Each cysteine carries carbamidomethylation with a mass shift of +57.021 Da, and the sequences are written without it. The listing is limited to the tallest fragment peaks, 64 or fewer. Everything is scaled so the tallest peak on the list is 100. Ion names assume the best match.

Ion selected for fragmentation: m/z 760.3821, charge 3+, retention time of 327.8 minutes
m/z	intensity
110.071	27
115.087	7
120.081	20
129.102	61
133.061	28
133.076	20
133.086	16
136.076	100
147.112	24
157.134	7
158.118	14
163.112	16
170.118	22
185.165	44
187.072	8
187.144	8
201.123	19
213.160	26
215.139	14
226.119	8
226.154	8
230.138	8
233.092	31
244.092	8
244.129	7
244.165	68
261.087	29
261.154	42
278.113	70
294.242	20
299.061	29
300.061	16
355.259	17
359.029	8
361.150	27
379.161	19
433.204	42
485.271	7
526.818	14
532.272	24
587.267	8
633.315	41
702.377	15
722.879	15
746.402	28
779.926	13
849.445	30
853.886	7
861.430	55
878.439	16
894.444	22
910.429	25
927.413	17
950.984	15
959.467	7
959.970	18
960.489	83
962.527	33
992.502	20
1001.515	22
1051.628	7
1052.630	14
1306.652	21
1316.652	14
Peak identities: {"y1+": 147.112, "y2+": 261.154, "y4+": 433.204, "y5+": 532.272, "y6+": 633.315, "y7+": 746.402, "y8+": 861.430, "y9+": 960.489, "y12+": 1316.652, "y13++": 722.879, "y16++": 894.444, "y17++": 950.984, "y18++": 1001.515, "b2+": 278.113, "b3+": 379.161, "y1-H2O+": 129.102, "y2-NH3+": 244.129, "y18-H2O++": 992.502, "b2-NH3+": 261.087, "b3-H2O+": 361.150, "internal IV-CO": 185.165, "internal TI-CO": 187.144, "internal TV": 201.123, "internal IV": 213.160, "internal TI": 215.139, "internal DQ": 244.092, "internal LKDQ": 485.271, "imm(Y)": 136.076}
Likeliest peptide: YNTIDDLKDQIVDLTVGN[Deamidated]NK
Confidence: fairly confident, 95%
Modifications: deamidation on N18; Measured neutral mass: 2278.124 Da

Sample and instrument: The sample was sourced from Homo sapiens. Recorded for this sample: extract: multidrug inhibitor bead kinase enrichment; method: 2 m monolithic silica-C18 column, Q Exactive. Fragmentation: HCD.